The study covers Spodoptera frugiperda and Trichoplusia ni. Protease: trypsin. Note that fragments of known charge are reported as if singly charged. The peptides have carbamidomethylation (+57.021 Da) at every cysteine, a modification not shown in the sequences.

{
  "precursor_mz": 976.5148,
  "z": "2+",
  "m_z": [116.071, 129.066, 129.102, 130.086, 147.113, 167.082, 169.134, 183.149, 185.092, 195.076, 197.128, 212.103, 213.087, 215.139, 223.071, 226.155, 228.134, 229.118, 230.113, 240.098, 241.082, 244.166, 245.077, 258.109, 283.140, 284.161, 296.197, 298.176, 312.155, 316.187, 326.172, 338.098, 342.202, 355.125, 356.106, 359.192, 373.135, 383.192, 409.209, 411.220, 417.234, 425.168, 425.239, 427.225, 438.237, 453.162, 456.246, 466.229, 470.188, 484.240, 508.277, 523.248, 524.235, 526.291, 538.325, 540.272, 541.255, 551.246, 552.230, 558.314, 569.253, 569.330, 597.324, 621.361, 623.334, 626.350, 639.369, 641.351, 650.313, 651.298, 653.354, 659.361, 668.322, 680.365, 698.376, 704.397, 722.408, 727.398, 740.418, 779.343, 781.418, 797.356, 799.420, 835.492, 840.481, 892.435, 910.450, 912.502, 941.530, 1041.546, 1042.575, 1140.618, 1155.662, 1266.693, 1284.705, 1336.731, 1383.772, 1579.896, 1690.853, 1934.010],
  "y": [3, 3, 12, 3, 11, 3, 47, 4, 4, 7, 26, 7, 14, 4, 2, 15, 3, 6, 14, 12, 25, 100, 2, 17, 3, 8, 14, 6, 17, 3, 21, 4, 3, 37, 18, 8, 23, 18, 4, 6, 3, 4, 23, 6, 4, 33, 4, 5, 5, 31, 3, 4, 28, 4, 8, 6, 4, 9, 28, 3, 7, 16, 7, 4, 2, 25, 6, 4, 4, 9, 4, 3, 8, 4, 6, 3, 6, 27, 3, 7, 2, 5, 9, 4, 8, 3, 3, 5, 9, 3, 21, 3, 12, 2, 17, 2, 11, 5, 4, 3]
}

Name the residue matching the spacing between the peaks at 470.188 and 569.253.
Observed difference: 99.065. Matching residue: valine (V). Residue mass: 99.068.

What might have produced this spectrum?
QEDPVVEITTITGPIDPK
Reliability: 0.99

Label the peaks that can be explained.
244.166 is y2, 169.134 is int. PV-28, 355.125 is b3-18, 453.162 is b4-17, 552.230 is b5-17, 727.398 is y7, 197.128 is int. PV, 241.082 is b2-17, 626.350 is y6, 373.135 is b3, 425.239 is int. PVVE, 326.172 is int. PID, 1042.575 is y10, 356.106 is b3-17, 383.192 is int. GPID, 312.155 is int. DPV, 258.109 is b2, 1284.705 is y12, 569.330 is y5, 226.155 is y2-18, 213.087 is int. DP, 230.113 is a2, 296.197 is int. PVV, 1155.662 is y11, 129.102 is y1-18, 240.098 is b2-18, 1383.772 is y13, 147.113 is y1, 651.298 is b6-17, 941.530 is y9, 551.246 is b5-18, 668.322 is b6, 359.192 is y3, 840.481 is y8, 538.325 is int. PVVEI, 569.253 is b5, 229.118 is int. VE, 639.369 is int. PVVEIT, 298.176 is int. ITT-18, 1579.896 is y15, 470.188 is b4, 185.092 is int. DP-28, 1690.853 is b16-18, 215.139 is int. IT, 650.313 is b6-18, 892.435 is b8-18, 417.234 is int. TTIT, 342.202 is int. VEI, 910.450 is b8, 316.187 is int. ITT, 130.086 is y1-17, 1266.693 is y12-18, 245.077 is int. ED

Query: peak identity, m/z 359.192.
The signal at m/z 359.192 is annotated y3: the last 3 residues (DPK), charge 1+.

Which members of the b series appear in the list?
b2, b3, b4, b5, b6 and b8.

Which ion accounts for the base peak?
Peak at m/z 244.166, assigned y2: the last 2 residues (PK), charge 1+.

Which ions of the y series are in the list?
y1, y2, y3, y5, y6, y7, y8, y9, y10, y11, y12, y13 and y15.